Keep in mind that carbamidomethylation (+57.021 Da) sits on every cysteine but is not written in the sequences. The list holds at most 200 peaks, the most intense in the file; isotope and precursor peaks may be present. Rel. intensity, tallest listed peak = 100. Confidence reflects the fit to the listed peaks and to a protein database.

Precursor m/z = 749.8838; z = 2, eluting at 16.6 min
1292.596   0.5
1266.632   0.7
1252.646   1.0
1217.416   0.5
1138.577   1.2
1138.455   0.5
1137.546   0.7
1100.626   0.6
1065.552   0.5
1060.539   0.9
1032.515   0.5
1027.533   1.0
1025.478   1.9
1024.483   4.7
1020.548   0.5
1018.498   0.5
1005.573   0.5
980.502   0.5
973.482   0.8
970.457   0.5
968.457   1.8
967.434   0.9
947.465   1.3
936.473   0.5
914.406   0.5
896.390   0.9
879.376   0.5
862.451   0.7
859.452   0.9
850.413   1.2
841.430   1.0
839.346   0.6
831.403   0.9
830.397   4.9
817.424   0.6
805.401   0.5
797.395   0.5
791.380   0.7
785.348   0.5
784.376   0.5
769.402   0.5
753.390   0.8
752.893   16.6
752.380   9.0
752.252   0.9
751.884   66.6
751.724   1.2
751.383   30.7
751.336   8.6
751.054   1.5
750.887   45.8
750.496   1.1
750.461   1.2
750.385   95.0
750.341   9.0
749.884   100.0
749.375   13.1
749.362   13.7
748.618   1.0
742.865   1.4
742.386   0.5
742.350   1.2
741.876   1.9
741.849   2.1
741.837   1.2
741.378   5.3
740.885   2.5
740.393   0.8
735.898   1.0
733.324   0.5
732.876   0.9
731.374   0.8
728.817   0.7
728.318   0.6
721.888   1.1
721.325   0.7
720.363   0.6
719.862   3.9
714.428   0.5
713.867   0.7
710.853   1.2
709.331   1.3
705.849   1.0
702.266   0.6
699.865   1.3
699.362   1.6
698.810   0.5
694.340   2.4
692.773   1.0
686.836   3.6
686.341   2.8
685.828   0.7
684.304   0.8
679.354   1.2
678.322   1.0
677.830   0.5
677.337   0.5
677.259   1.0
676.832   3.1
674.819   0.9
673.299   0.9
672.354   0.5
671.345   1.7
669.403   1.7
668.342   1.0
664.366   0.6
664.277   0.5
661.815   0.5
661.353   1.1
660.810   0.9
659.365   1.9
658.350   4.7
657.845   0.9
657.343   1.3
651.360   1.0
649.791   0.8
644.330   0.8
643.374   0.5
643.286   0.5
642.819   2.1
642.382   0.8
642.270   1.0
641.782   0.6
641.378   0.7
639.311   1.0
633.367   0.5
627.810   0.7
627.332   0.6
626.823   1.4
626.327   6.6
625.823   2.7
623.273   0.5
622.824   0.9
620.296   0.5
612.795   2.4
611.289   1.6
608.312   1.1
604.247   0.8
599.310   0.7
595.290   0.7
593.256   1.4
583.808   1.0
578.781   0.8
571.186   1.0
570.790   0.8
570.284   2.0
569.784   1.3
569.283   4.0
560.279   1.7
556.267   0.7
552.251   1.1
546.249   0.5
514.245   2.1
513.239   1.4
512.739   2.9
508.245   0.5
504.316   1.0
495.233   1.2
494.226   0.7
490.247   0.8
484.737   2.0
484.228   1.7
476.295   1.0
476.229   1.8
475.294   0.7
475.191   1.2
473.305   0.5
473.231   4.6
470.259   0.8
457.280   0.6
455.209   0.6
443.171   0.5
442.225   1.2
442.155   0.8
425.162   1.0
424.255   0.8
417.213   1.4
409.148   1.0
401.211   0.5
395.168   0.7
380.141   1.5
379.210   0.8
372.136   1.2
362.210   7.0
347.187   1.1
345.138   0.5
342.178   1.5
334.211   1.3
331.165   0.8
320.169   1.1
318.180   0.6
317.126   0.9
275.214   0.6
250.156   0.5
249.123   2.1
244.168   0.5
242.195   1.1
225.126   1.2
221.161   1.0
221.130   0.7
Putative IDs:
#1 TFLIGHGDGKGPGDK, near certain, 99%
Molecular formula: C66H103N19O21; Theoretical neutral mass: 1497.7576 Da; Bond coverage: 9 of 14; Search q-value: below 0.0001; Order not shown by the fragments: G7-D8, G9-K10, G11-D14
Interpreted peaks: 221.130 a_2, 249.123 b_2, 334.211 a_3, 362.210 b_3, 457.280 b_4-H2O, 473.231 y_5, 475.294 b_4, 484.228 y_10++, 512.739 y_11++, 513.239 y_11++ isotope, 560.279 y_12-H2O++, 569.283 y_12++, 569.784 y_12++ isotope, 625.823 y_13++, 651.360 b_6-H2O, 658.350 y_7, 676.832 b_14++, 677.337 b_14++ isotope, 699.362 y_14++, 699.865 y_14++ isotope, 740.885 p-H2O++, 741.378 p-NH3++, 741.876 p-NH3++ isotope, 749.884 p++, 750.385 p++ isotope, 750.887 p++ 2nd isotope, 751.383 p++ 3rd isotope, 830.397 y_9, 831.403 y_9 isotope, 841.430 b_8, 1024.483 y_11, 1025.478 y_11 isotope, 1065.552 b_11-H2O, 1137.546 y_12

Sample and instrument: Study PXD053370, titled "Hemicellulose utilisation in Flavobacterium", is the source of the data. Source species: Flavobacterium sp. F52. Conditions of this sample: strain: DSM2064 (UW101); material: whole cells; medium: minimal A medium with xyloglucan. Peptides were generated by digestion with trypsin. Acquired on Orbitrap Fusion.